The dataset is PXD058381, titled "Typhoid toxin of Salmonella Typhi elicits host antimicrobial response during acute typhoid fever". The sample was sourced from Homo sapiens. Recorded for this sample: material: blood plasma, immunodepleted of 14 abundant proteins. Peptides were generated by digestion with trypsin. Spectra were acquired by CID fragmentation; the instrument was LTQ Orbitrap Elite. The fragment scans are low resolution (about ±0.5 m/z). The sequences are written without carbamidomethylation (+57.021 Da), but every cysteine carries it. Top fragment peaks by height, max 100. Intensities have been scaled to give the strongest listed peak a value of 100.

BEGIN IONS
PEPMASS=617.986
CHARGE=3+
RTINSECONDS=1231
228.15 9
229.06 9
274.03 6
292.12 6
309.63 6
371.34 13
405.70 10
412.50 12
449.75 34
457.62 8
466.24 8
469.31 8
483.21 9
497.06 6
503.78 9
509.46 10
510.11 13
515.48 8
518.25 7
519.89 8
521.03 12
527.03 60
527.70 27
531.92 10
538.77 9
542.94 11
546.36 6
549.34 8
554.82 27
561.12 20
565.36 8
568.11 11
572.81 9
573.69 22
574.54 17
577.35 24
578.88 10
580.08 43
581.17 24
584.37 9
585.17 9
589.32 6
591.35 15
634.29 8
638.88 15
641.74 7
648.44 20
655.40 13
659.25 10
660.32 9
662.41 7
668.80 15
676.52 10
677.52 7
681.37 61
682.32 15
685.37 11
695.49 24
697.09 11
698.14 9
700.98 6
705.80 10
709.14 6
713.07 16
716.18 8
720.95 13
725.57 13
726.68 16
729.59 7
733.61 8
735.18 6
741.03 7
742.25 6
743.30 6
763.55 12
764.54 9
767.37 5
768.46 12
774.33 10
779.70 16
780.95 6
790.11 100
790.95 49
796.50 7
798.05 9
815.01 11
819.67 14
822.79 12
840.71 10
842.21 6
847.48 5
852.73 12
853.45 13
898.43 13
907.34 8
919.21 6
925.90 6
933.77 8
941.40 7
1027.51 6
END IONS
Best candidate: DGTPGEKGEKGDPGLIGPK (very high, 99%)
Modified residues: none
Calculated mass: 1850.9374 Da
Matched intensity: 27%
Bond coverage: 8 of 18
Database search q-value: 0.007
Source protein: Adiponectin (ADIPOQ, Q15848)
Organism: Homo sapiens
Measured neutral mass: 1850.936 Da
Order not fixed by the main ion series: P4-G5, G8-G11, P13-K19
Peak annotations: 681.37 y7; 796.50 y8; 648.44 y13++; 713.07 y14++; 790.11 y16++; 840.71 y17++; 580.08 y18+++; 274.03 b3; 685.37 b7; 527.03 y16+++ or y5; 584.37 y6 or y12++; 853.45 y9 or b18++; 682.32 y7 isotope